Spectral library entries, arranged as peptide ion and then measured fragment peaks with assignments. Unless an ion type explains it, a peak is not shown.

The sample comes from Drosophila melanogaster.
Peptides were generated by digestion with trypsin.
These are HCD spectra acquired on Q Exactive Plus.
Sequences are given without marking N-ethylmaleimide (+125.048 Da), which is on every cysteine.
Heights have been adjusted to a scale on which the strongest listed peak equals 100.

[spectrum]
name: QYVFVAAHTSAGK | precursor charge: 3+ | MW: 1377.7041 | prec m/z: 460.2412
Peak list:
101.071:21 = a1+; 110.072:64 = Imm-H; 120.081:100 = Imm-F; 129.102:59 = y1-H2O+; 130.086:43 = y1-NH3+; 136.076:38 = Imm-Y; 147.113:28 = y1+; 204.135:15 = y2+
219.149:71 = internal-VF-CO; 247.144:45 = internal-VF; 264.134:22 = a2+; 274.118:21 = b2-H2O+; 291.653:15 = y6-H2O++; 300.659:33 = y6++; 336.178:15 = y7++; 362.202:15 = y4+
371.696:63 = y8++; 373.188:17 = b3-H2O+; 374.171:18 = b3-NH3+; 421.230:56 = y9++; 454.239:63 = precursor-H2O+++; 463.251:29 = y5+; 494.764:48 = y10++; 520.256:15 = b4-H2O+
544.299:13 = y11++; 600.310:30 = y6+; 619.326:15 = b5-H2O+; 671.348:26 = y7+; 690.360:15 = b6-H2O+; 742.384:63 = y8+; 761.400:15 = b7-H2O+; 841.452:18 = y9+
Reliability: 0.99

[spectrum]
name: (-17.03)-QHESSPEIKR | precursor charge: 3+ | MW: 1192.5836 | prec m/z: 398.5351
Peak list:
84.045:29 = a1+; 84.081:44 = Imm-K-NH3; 86.097:100 = Imm-L/I; 101.072:7 = Imm-Q; 102.055:21 = Imm-E; 110.072:17 = Imm-H; 112.087:14 = Imm-R-NH3; 175.119:36 = y1+
185.092:15 = internal-SP; 208.653:28 = y3++; 221.103:27 = a2+; 249.098:55 = b2+; 303.214:32 = y2+; 321.701:48 = y5++; 356.211:6 = y6-H2O++; 365.216:10 = y6++
378.141:18 = b3+; 392.532:13 = precursor-H2O+++; 408.734:17 = y7++; 416.298:32 = y3+; 464.249:28 = y8-H2O++; 473.255:13 = y8++; 527.331:9 = y4-H2O+; 534.194:26 = b5-H2O+
545.341:22 = y4+; 552.205:20 = b5+; 642.392:18 = y5+; 778.301:8 = b7+
Reliability: 0.99